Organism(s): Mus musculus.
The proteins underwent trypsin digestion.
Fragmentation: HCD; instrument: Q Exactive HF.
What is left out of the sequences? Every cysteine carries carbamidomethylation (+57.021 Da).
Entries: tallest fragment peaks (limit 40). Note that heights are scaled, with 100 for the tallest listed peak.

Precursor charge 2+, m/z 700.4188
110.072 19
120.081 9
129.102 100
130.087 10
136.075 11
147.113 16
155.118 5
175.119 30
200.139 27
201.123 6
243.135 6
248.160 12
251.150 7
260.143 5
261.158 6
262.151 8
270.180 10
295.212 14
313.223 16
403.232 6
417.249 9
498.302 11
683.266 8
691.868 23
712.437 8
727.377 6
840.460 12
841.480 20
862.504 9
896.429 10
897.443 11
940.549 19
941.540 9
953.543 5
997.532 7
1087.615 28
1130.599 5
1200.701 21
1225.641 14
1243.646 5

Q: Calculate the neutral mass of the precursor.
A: The value is 1398.823 Da, the product of (m/z − 1.00728) and 2.

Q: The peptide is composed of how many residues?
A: Its length is 12 residues.

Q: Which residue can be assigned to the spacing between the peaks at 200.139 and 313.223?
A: The step is 113.084; leucine or isoleucine (L/I) has residue mass 113.084 and matches it.

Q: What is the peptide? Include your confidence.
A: AKLFVETLHITK 0.99

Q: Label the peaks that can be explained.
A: 147.113 = y1 | 248.160 = y2 | 498.302 = y4 | 712.437 = y6 | 841.480 = y7 | 940.549 = y8 | 1087.615 = y9 | 1200.701 = y10 | 200.139 = b2 | 313.223 = b3 | 129.102 = y1-H2O | 130.087 = y1-NH3 | 295.212 = b3-H2O | 251.150 = internal LH | 261.158 = internal LF | 110.072 = Imm-H | 120.081 = Imm-F
Another precursor seems to contribute: RIQLVEEELDR (2+), giving 175.119 = y1 | 403.232 = y3 | 997.532 = b8 | 1225.641 = b10 | 1243.646 = y10